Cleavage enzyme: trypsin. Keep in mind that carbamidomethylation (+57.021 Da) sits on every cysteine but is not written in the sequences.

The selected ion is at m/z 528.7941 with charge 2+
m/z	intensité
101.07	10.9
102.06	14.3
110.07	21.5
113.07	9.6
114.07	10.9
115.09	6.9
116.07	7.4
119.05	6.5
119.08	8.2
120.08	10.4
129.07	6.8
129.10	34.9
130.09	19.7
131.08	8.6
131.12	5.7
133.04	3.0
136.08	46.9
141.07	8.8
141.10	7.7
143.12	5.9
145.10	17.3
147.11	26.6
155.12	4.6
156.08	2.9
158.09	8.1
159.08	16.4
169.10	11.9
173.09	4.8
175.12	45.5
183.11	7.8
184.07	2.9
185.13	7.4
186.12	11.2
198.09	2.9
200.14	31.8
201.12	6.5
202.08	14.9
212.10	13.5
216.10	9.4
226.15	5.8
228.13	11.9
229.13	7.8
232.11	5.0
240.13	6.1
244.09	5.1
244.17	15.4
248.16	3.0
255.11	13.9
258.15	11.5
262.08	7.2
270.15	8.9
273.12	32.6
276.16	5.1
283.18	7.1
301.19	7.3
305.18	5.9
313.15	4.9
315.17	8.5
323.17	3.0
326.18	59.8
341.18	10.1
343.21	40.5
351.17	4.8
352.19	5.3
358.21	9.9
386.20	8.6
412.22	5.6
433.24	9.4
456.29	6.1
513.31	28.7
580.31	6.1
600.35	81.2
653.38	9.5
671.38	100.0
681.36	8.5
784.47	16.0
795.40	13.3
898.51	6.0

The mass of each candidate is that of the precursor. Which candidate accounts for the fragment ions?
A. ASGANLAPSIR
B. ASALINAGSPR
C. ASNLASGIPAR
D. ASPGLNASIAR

Option C. Totals of matched b and y ions: 4 for A, 3 for B, 11 for C and 4 for D.

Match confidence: 0.99
Annotated peaks: 131.08: a2, 141.07: b2-H2O, 141.10: int PA-CO, 158.09: y1-NH3, 159.08: b2, 169.10: int PA, 175.12: y1, 184.07: int SN-H2O, 185.13: int LA, 198.09: int ASG-H2O, 200.14: int NL-CO, 202.08: int SN, 216.10: int ASG, 228.13: int NL, 229.13: y2-NH3, 240.13: int SGI-H2O, 255.11: b3-H2O, 258.15: int SGI, 273.12: b3, 315.17: int SNL, 326.18: y3-NH3, 343.21: y3, 358.21: a4, 386.20: b4, 456.29: y4, 513.31: y5, 600.35: y6, 653.38: y7-H2O, 671.38: y7, 784.47: y8, 898.51: y9